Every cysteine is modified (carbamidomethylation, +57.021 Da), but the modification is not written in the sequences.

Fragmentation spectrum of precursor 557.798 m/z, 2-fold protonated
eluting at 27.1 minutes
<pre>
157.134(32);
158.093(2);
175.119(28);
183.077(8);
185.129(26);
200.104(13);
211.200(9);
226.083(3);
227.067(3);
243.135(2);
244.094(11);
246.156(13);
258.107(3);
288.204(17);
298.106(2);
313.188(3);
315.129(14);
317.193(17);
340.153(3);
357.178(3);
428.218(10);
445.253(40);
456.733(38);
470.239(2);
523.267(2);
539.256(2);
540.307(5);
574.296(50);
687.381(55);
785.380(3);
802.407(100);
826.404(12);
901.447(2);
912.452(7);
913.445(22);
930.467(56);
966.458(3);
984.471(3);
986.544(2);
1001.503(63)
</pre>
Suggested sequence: IAQDLEQAAR
Estimated confidence: confident, 99%
Not ruled out: none close
PTMs: none; Elemental formula: C46H79N15O17; Calculated monoisotopic mass: 1113.5778 Da; Matched intensity: 89%; Protein match: ATP synthase subunit b (atpF, Q57EX8); Organism: Brucella abortus; Order taken from the database: none
Labelled peaks:
157.134  a2
158.093  y1-NH3
175.119  y1
185.129  b2
200.104  AQ internal
243.135  LE internal
244.094  QD internal
246.156  y2
258.107  EQ internal
313.188  b3
315.129  AQD internal
317.193  y3
357.178  QDL internal
428.218  b4
445.253  y4
456.733  y8-H2O 2+
574.296  y5
687.381  y6
785.380  y7-NH3
802.407  y7
912.452  y8-H2O
913.445  y8-NH3
930.467  y8
984.471  y9-NH3
1001.503  y9

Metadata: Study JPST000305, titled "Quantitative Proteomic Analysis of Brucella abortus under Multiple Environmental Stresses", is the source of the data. Source species: Brucella abortus. Digest: trypsin. Acquisition was done on Q Exactive.